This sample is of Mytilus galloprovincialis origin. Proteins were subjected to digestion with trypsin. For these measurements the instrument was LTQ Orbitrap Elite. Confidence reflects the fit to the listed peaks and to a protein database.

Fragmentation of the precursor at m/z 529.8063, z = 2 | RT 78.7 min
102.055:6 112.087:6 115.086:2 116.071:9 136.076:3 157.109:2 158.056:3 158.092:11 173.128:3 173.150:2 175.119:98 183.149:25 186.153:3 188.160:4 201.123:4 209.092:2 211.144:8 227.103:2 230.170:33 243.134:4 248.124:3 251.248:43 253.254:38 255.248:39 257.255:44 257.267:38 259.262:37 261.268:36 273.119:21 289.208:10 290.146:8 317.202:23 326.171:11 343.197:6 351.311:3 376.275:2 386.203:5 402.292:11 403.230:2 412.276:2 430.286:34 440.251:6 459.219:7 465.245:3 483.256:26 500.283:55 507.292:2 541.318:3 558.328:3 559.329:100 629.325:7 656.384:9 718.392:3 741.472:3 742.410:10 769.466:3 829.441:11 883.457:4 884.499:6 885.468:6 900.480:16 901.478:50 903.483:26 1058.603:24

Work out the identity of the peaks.
mz,ion
102.055,imm E
112.087,imm R-NH3
157.109,y1-H2O
158.092,y1-NH3
175.119,y1
183.149,int. PI-CO
209.092,int. EP-H2O
211.144,int. PI
227.103,int. EP
230.170,intact tag
243.134,int. LE
273.119,y2-NH3
289.208,a1
290.146,y2
317.202,b1
326.171,int. PID
386.203,y3-NH3
402.292,a2
403.230,y3
412.276,b2-H2O
430.286,b2
483.256,y4-NH3
500.283,y4
541.318,b3-H2O
559.329,b3
629.325,y5
656.384,b4
741.472,a5
742.410,y6
769.466,b5
884.499,b6
1058.603,parent

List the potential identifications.
1) [TMT6plex]-SLEPIDR (99%)

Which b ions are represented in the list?
b1, b2, b3, b4, b5 and b6.

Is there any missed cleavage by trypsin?
There are none.